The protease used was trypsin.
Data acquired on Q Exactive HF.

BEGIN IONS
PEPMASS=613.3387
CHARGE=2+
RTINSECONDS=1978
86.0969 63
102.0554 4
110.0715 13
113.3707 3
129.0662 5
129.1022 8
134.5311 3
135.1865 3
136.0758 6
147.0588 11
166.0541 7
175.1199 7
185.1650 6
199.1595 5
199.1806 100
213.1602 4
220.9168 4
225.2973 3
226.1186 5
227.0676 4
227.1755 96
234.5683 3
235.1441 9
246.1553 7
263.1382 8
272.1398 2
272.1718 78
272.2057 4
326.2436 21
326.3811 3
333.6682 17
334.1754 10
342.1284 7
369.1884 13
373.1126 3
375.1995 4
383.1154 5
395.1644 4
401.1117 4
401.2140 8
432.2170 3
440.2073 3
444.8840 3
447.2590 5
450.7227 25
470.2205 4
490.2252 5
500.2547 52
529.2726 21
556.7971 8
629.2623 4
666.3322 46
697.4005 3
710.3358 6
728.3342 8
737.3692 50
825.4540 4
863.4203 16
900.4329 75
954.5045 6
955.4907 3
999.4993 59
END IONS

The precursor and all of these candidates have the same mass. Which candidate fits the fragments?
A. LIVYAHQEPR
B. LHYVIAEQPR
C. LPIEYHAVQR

Answer: A

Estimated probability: 99%
Explained peaks: 86.0969 [imm(L/I)], 102.0554 [imm(E)], 110.0715 [imm(H)], 136.0758 [imm(Y)], 175.1199 [y1], 185.1650 [IV-CO internal], 199.1806 [a2], 213.1602 [IV internal], 227.1755 [b2], 235.1441 [VY-CO internal], 263.1382 [VY internal], 272.1718 [y2], 326.2436 [b3], 333.6682 [y5++], 334.1754 [VYA internal], 369.1884 [y6++], 395.1644 [HQE internal], 401.2140 [y3], 447.2590 [IVYA internal], 450.7227 [y7++], 500.2547 [y8++], 529.2726 [y4], 556.7971 [y9++], 666.3322 [y5], 697.4005 [b6], 737.3692 [y6], 825.4540 [b7], 900.4329 [y7], 954.5045 [b8], 999.4993 [y8]